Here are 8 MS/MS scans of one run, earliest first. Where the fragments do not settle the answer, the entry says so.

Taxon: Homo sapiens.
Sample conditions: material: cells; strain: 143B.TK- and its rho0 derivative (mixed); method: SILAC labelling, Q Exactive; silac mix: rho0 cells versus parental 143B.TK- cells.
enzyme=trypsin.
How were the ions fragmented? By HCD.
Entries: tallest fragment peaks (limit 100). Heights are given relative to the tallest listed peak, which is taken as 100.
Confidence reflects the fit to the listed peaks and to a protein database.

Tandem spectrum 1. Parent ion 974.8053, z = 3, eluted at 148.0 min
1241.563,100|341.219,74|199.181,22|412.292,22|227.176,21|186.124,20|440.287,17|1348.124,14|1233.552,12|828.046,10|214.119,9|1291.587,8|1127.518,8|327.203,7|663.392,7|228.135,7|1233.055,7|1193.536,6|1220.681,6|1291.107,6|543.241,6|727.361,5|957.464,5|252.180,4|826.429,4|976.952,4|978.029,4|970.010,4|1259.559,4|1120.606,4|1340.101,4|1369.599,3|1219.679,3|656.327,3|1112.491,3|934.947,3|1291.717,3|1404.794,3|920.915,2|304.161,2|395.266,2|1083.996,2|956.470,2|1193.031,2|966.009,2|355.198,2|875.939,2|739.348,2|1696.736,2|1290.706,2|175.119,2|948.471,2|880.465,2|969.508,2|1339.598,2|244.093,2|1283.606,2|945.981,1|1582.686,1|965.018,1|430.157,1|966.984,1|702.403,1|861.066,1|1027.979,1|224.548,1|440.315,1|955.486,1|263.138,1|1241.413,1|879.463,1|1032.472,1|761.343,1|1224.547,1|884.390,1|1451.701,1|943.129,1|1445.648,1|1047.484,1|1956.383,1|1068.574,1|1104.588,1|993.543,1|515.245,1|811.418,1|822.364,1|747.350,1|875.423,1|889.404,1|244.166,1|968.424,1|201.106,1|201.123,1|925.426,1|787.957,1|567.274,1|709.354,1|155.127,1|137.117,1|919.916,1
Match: ILNVPMSSQLAANHWNQQQAEQEER at M+1 (probable, 90%)
Calculated mass: 2920.3886 Da
Species: Homo sapiens
Assigned peaks: 175.12 -> y1, 186.12 -> int(NV-CO), 199.18 -> a2, 214.12 -> int(NV), 227.18 -> b2, 228.14 -> int(LN), 304.16 -> y2, 327.20 -> int(LNV), 341.22 -> b3, 412.29 -> a4, 440.29 -> b4, 761.34 -> y6, 861.07 -> y22^3, 884.39 -> y14^2, 889.40 -> y7, 919.92 -> y15^2, 1084.00 -> y18^2, 1127.52 -> y19^2, 1193.03 -> y20^2, 1193.54 -> y20^2 13C, 1233.06 -> y21-NH3^2, 1233.55 -> y21-NH3^2 13C, 1241.56 -> y21^2, 1259.56 -> y10, 1291.11 -> y22^2, 1339.60 -> y23-NH3^2, 1340.10 -> y23-NH3^2 13C, 1348.12 -> y23^2, 1445.65 -> y11, 1582.69 -> y12, 1696.74 -> y13

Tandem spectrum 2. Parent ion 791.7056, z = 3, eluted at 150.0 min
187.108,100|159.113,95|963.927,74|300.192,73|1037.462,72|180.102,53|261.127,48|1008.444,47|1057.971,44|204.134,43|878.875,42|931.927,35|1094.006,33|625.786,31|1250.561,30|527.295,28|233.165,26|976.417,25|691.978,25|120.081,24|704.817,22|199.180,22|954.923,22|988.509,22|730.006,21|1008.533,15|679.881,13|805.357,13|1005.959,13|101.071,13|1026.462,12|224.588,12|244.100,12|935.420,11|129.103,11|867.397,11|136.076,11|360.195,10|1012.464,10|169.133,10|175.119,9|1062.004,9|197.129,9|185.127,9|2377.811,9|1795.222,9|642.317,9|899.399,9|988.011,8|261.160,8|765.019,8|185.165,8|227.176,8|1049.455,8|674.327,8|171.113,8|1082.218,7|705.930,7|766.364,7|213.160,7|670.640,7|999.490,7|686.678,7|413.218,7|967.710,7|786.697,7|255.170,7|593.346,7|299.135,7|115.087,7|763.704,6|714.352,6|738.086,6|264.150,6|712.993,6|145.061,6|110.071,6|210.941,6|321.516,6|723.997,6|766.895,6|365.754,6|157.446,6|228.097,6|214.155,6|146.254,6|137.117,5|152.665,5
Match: SVLFGLM[Oxidation]NSGTPEDSEFRADGK (probable, 90%)
Calculated mass: 2372.0954 Da
Species: Homo sapiens
Assigned peaks: 120.08 -> immonium F, 129.10 -> y1-H2O, 145.06 -> int(SG), 159.11 -> a2, 171.11 -> int(GL), 185.17 -> int(VL-CO), 187.11 -> b2, 204.13 -> y2, 213.16 -> int(VL), 233.17 -> int(LF-CO), 261.13 -> int(LM[Oxidation]), 261.16 -> int(LF), 300.19 -> b3, 625.79 -> y11^2, 691.98 -> y19^3, 704.82 -> y13^2, 805.36 -> y15^2, 878.88 -> y16^2, 931.93 -> y18-CH4SO^2, 935.42 -> y17^2, 954.92 -> y18-H2O^2, 963.93 -> y18^2, 1037.46 -> y19^2, 1062.00 -> y20-CH4SO^2, 1094.01 -> y20^2, 1250.56 -> y11

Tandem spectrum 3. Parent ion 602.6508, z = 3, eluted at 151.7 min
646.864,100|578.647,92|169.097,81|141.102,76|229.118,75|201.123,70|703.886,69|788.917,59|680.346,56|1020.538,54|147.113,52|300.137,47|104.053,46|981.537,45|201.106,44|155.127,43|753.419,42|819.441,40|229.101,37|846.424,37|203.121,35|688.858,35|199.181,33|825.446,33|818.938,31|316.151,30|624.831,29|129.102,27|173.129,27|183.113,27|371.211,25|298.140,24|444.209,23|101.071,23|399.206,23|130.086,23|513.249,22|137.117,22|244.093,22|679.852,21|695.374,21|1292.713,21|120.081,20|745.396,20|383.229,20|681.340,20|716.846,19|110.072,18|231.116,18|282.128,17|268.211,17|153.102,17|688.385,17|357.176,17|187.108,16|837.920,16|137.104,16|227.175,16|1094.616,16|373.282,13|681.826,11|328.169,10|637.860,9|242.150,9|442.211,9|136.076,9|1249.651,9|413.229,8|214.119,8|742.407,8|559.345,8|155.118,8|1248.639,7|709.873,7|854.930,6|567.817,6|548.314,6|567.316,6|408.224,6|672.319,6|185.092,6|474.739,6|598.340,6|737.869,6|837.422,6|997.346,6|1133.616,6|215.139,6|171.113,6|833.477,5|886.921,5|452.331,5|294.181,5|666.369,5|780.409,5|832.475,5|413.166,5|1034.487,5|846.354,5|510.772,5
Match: APMVNPTLGVHEADLLK at M+1 (probable, 90%)
Calculated mass: 1803.9553 Da
Species: Homo sapiens
Assigned peaks: 104.05 -> immonium M, 110.07 -> immonium H, 129.10 -> y1-H2O, 130.09 -> y1-NH3, 141.10 -> a2, 147.11 -> y1, 169.10 -> b2, 282.13 -> b3-H2O, 300.14 -> b3, 328.17 -> int(PMV), 371.21 -> a4, 373.28 -> y3, 399.21 -> b4, 413.23 -> y7^2, 442.21 -> int(PMVN), 513.25 -> b5, 559.35 -> y5, 578.65 -> y16^3, 598.34 -> y11^2, 637.86 -> y12-H2O^2, 646.86 -> y12^2, 688.39 -> y6, 695.37 -> y13-NH3^2, 703.89 -> y13^2, 716.85 -> b14^2, 753.42 -> y14^2, 818.94 -> y15^2, 819.44 -> y15^2 13C, 825.45 -> y7, 981.54 -> y9, 1094.62 -> y10, 1292.71 -> y12

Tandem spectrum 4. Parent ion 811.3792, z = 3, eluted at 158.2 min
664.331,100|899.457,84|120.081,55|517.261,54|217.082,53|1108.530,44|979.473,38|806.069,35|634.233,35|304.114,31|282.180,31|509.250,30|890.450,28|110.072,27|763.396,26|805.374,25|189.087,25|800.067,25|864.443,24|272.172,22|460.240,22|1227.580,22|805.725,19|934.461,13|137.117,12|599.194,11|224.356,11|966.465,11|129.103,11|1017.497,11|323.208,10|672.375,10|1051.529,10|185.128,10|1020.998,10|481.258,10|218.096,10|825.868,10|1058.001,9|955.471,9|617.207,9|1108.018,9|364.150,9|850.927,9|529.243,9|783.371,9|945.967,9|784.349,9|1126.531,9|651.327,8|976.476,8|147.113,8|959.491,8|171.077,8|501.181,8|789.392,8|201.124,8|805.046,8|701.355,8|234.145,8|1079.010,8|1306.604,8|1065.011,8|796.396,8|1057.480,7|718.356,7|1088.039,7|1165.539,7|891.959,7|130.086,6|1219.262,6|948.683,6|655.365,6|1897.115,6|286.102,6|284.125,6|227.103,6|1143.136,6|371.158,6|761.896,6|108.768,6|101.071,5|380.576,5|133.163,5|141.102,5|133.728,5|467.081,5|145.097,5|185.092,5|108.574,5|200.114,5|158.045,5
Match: TDSSNEPPKTFTFDTVFGPESK at M+1 (probable, 90%)
Calculated mass: 2430.1227 Da
Species: Homo sapiens
Assigned peaks: 120.08 -> immonium F, 129.10 -> y1-H2O, 130.09 -> y1-NH3, 147.11 -> y1, 189.09 -> a2, 201.12 -> int(TV), 217.08 -> b2, 227.10 -> int(EP), 234.15 -> y2, 284.13 -> int(GPE), 286.10 -> b3-H2O, 304.11 -> b3, 323.21 -> int(PPK), 364.15 -> int(TFD), 371.16 -> int(GPES), 460.24 -> y4, 517.26 -> y5, 529.24 -> b10^2, 617.21 -> b6-NH3, 634.23 -> b6, 664.33 -> y6, 672.38 -> int(PPKTFT), 763.40 -> y7, 784.35 -> b14^2, 805.05 -> p-H2O^3, 805.37 -> p-NH3^3, 825.87 -> b15-H2O^2, 850.93 -> y15^2, 864.44 -> y8, 890.45 -> y16-H2O^2, 899.46 -> y16^2, 955.47 -> y17-NH3^2, 979.47 -> y9, 1021.00 -> y18^2, 1057.48 -> b10, 1108.02 -> y20^2, 1108.53 -> y10-H2O, 1126.53 -> y10, 1165.54 -> y21^2, 1227.58 -> y11

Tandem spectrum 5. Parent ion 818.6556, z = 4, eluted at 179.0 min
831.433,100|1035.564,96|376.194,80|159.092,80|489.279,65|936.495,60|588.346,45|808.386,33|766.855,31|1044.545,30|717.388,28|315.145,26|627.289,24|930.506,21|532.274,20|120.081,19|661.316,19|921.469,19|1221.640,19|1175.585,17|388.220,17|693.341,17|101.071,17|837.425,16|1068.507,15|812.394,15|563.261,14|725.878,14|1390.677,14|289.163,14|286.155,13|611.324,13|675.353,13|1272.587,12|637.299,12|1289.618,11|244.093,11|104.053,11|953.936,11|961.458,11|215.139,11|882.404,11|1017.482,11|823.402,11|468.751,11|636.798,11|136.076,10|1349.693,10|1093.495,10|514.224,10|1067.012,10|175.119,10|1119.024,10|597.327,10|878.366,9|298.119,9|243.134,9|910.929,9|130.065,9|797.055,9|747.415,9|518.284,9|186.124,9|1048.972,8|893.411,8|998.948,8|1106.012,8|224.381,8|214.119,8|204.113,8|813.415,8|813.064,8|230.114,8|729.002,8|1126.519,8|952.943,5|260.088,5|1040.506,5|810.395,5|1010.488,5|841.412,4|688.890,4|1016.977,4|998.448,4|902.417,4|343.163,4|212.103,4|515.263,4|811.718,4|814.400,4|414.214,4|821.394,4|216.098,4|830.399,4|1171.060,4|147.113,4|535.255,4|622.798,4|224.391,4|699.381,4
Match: LNDHFPLVVWQTGSGTQTNMNVNEVISNR at M+1 (probable, 90%)
Calculated mass: 3269.5888 Da
Species: Homo sapiens
Assigned peaks: 101.07 -> immonium Q, 104.05 -> immonium M, 120.08 -> immonium F, 159.09 -> immonium W, 175.12 -> y1, 186.12 -> int(NV-CO), 212.10 -> int(QT-H2O), 214.12 -> int(NV), 216.10 -> int(TN), 230.11 -> int(QT), 244.09 -> int(NE), 286.16 -> int(VW), 289.16 -> y2, 315.15 -> int(WQ), 343.16 -> b3, 376.19 -> y3, 414.21 -> int(VWQ), 468.75 -> b8^2, 489.28 -> y4, 515.26 -> int(VWQT), 518.28 -> b9^2, 588.35 -> y5, 611.32 -> b10^2, 627.29 -> b5, 675.35 -> b11^2, 699.38 -> y6-H2O, 717.39 -> y6, 725.88 -> b12^2, 810.40 -> y14^2, 813.42 -> y7-H2O, 814.40 -> y7-NH3, 830.40 -> y15-NH3^2, 831.43 -> y7, 837.43 -> b7, 902.42 -> y17-NH3^2, 910.93 -> y17^2, 930.51 -> y8, 936.50 -> b8, 952.94 -> y18-NH3^2, 961.46 -> y18^2, 1016.98 -> y19-NH3^2, 1017.48 -> y19-NH3^2 13C, 1035.56 -> b9, 1044.55 -> y9, 1171.06 -> b21^2, 1175.59 -> y10, 1221.64 -> b10, 1289.62 -> y11, 1349.69 -> b11, 1390.68 -> y12

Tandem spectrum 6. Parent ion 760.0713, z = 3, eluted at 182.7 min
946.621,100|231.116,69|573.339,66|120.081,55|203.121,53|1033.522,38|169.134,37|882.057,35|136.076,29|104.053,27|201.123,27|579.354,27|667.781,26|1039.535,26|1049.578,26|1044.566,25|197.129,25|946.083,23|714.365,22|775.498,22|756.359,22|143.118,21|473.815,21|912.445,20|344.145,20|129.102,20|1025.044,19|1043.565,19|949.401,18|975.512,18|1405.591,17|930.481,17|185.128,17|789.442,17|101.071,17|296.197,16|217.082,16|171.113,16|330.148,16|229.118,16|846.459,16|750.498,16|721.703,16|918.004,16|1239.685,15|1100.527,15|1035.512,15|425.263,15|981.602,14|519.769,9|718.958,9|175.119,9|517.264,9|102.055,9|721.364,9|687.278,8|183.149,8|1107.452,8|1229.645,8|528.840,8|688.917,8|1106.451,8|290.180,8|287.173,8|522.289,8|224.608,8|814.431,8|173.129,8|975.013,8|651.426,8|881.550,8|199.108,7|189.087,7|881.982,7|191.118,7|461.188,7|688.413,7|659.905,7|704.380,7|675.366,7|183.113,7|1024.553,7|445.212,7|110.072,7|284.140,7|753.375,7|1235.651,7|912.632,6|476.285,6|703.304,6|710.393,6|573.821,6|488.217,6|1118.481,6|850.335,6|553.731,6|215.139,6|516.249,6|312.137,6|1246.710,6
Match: MVVDAANSN[Deamidated]GPFQPVVLLHIR (secure, 98%)
Calculated mass: 2277.1940 Da
Species: Homo sapiens
Assigned peaks: 101.07 -> immonium Q, 104.05 -> immonium M, 110.07 -> immonium H, 120.08 -> immonium F, 175.12 -> y1, 203.12 -> a2, 231.12 -> b2, 296.20 -> int(PVV), 425.26 -> y3, 445.21 -> b4, 473.82 -> y8^2, 516.25 -> b5, 651.43 -> y5, 659.91 -> y11^2, 688.41 -> y12^2, 688.92 -> y12^2 13C, 750.50 -> y6, 789.44 -> y14^2, 846.46 -> y15^2, 881.98 -> y16^2, 946.62 -> y8, 975.01 -> y18^2, 975.51 -> y18^2 13C, 1024.55 -> y19^2

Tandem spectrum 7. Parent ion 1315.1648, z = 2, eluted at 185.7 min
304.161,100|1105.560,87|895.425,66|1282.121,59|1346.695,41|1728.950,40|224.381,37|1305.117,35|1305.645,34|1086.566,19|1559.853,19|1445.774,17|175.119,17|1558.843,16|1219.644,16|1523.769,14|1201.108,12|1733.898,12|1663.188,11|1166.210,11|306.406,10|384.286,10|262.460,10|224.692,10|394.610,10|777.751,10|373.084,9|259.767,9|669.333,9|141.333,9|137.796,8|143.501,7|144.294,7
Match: LNNDDNVDGLLVQLPLPEHIDER at M+1 (favoured, 80%) or LN[Deamidated]NDDNVDGLLVQLPLPEHIDER (outside chance, 10%)
Species: Homo sapiens
Assigned peaks (best match): 175.12 -> y1, 304.16 -> y2, 669.33 -> y5, 895.43 -> y7, 1086.57 -> y19^2, 1105.56 -> y9, 1201.11 -> y21^2, 1305.65 -> p-H2O^2, 1346.70 -> y11, 1445.77 -> y12, 1523.77 -> b14, 1558.84 -> y13, 1559.85 -> y13 13C, 1728.95 -> y15, 1733.90 -> b16

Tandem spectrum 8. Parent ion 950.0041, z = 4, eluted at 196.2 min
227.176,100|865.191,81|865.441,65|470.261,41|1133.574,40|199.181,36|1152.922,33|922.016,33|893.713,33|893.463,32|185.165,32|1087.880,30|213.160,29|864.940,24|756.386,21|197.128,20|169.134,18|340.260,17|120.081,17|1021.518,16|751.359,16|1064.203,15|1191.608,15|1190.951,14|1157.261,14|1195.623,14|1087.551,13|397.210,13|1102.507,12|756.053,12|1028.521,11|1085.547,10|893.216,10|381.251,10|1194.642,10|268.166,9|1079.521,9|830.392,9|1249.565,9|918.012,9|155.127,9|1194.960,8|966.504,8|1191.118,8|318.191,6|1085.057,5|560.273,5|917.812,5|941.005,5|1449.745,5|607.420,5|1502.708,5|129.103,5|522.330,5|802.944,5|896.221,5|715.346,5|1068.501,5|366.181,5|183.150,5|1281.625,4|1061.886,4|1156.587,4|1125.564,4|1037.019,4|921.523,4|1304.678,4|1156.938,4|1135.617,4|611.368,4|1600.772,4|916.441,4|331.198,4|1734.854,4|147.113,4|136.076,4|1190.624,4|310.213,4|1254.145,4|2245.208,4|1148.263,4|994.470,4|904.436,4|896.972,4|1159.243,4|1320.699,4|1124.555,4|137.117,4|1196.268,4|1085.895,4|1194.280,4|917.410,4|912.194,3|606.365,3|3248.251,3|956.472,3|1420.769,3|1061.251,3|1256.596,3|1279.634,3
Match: LLLPVAEYFSGVQLPPHLSPFVTEKEGDYVPPEK at M+1 (probable, 90%)
Calculated mass: 3794.9811 Da
Species: Homo sapiens
Assigned peaks: 120.08 -> immonium F, 129.10 -> y1-H2O, 136.08 -> immonium Y, 147.11 -> y1, 199.18 -> a2, 227.18 -> b2, 268.17 -> int(PVA), 310.21 -> int(LPV), 340.26 -> b3, 381.25 -> int(LPVA), 397.21 -> int(PVAE), 470.26 -> y4, 560.27 -> int(PVAEY), 607.42 -> b6, 756.05 -> y20^3, 756.39 -> y20^3 13C, 830.39 -> y7-NH3, 864.94 -> y31^4, 865.19 -> y31^4 13C, 865.44 -> y31^4 13C2, 893.22 -> y32^4, 893.46 -> y32^4 13C, 893.71 -> y32^4 13C2, 904.44 -> y8, 966.50 -> y26^3, 1085.06 -> y19^2, 1087.55 -> y29^3, 1087.88 -> y29^3 13C, 1133.57 -> y20^2, 1152.92 -> y31^3, 1194.64 -> b22-NH3^2, 1254.15 -> y22^2, 1734.85 -> y15